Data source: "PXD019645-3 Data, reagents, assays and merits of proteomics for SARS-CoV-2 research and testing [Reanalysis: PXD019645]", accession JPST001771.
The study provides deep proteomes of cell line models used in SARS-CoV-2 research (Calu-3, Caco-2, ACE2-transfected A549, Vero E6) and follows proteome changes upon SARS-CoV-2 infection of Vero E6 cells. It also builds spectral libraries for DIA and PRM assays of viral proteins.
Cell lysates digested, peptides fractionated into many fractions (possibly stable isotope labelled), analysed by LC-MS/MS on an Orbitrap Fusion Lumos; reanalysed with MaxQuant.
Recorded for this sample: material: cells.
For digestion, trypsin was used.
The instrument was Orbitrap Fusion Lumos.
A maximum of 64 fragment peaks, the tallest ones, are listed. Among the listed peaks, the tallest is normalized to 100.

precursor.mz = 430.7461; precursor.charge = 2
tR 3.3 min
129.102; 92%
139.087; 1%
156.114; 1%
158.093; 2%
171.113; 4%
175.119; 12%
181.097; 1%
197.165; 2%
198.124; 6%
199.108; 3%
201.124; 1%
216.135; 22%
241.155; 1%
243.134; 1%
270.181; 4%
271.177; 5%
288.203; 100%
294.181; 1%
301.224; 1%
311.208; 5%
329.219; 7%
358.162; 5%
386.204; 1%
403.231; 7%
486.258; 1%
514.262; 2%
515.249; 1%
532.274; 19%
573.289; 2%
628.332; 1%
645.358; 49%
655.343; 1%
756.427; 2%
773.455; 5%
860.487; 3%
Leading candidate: SKIEDIR
Estimated confidence: fairly high, 90%
Next best: nothing close
Chemical formula: C36H65N11O13; Monoisotopic mass: 859.4763 Da; Precursor error: +1.5 ppm; Share of listed intensity explained: 71%; Bond coverage: 6 of 6; Observed mass: 859.478 Da; Order not fixed by the main ion series: none
Marked peaks: 175.119 [y1], 288.203 [y2], 403.231 [y3], 532.274 [y4], 645.358 [y5], 773.455 [y6], 216.135 [b2], 329.219 [b3], 573.289 [b5], 158.093 [y1-NH3], 271.177 [y2-NH3], 386.204 [y3-NH3], 514.262 [y4-H2O], 515.249 [y4-NH3], 628.332 [y5-NH3], 756.427 [y6-NH3], 198.124 [b2-H2O], 199.108 [b2-NH3], 311.208 [b3-H2O], 301.224 [a3], 860.487 [parent], 243.134 [int IE], 358.162 [int IED], 486.258 [int KIED]